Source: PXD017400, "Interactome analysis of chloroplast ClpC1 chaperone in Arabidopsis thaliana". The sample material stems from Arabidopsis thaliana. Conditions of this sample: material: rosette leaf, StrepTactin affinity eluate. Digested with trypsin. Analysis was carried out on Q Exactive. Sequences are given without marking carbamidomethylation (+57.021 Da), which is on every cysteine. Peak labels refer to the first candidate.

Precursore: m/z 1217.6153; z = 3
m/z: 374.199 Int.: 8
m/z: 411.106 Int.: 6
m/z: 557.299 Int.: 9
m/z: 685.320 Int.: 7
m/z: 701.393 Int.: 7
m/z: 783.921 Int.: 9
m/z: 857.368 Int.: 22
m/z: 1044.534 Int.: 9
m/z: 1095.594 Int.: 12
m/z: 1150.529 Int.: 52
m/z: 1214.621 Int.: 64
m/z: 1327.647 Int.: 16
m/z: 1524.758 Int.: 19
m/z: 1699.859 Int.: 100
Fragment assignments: {"y5": 557.299, "y11": 1214.621, "y15": 1699.859, "b8": 857.368, "b11 +PPV": 1150.529}
Top candidate: SPTQEANEPPVPIYIVTDPFQLPADFLNPSPEK
Posterior probability: 0.60